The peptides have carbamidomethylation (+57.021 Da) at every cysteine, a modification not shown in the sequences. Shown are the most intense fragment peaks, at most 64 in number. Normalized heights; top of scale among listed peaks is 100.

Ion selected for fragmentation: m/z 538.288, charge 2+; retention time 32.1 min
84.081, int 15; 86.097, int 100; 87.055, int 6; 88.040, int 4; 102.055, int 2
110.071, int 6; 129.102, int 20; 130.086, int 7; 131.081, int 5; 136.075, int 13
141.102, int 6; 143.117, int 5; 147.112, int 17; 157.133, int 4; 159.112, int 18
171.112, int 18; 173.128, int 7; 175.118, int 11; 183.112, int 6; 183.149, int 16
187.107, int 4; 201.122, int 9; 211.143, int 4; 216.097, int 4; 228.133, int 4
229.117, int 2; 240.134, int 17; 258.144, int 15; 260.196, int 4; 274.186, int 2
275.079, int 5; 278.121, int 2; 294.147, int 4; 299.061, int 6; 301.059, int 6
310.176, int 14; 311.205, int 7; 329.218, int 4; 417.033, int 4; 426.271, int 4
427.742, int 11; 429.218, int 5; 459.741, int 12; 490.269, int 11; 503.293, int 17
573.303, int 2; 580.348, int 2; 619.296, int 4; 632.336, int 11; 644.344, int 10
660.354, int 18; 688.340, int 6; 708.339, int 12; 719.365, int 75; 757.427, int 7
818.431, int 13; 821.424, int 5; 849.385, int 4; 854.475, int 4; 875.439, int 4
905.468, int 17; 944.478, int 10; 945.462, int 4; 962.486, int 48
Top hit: IGSVSETQVR
Posterior probability: 0.90
Mods: none | Calculated monoisotopic mass: 1074.5669 Da | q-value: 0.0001 | Organism: Mytilus edulis | Order not shown by the fragments: T7-Q8
Fragment annotation:
86.097: imm(L/I)
102.055: imm(E)
143.117: a2
159.112: int. SV-28
171.112: b2
175.118: y1
187.107: int. SV
228.133: int. QV
240.134: b3-18
258.144: b3
274.186: y2
503.293: y4
632.336: y5
719.365: y6
818.431: y7
905.468: y8
944.478: y9-18
945.462: y9-17
962.486: y9

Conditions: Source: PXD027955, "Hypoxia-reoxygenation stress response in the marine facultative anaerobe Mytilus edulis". This one is from Mytilus edulis. Sample details: material: digestive gland mitochondria; extract: phosphoprotein enrichment; treatment: hypoxia-reoxygenation (10 min anoxia, 15 min reoxygenation). The protease used was trypsin. Measurements were performed with Q Exactive as the instrument.